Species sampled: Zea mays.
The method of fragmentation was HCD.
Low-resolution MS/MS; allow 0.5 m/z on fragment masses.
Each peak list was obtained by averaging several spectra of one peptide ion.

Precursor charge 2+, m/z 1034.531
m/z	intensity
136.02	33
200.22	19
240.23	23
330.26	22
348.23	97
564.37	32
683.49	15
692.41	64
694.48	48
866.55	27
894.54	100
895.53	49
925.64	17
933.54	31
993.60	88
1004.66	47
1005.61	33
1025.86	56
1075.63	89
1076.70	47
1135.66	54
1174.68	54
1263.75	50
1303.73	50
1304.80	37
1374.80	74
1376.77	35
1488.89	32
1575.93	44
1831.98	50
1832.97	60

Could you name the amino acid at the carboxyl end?
K, that is, lysine.

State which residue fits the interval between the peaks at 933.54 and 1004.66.
They sit 71.12 apart, and that matches alanine (A) (residue mass 71.04).

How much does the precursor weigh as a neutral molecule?
Using (m/z − 1.00728) × 2, the mass is 2067.047 Da.

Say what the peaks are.
692.41: y6; 933.54: y8; 1004.66: y9; 1075.63: y10; 1174.68: y11; 1303.73: y12; 1374.80: y13; 1831.98: y17; 694.48: b6; 894.54: b8; 993.60: b9; 1135.66: b11; 1263.75: b12; 1376.77: b13; 348.23: b3-18; 564.37: b5-17; 866.55: a8; 1025.86: precursor-18^2; 895.53: b8+i; 1005.61: y9+i; 1076.70: y10+i; 1304.80: y12+i; 1832.97: y17+i

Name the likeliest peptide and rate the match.
HVEQSLAEVAAQIESVTEK
Conf.: firm

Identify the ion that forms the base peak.
Peak at m/z 894.54, assigned b8: the first 8 residues (HVEQSLAE), charge 1+.

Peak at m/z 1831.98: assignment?
m/z: 1831.98 | Ion: y17 | Description: the last 17 residues (EQSLAEVAAQIESVTEK), charge 1+

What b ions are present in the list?
b6, b8, b9, b11, b12 and b13.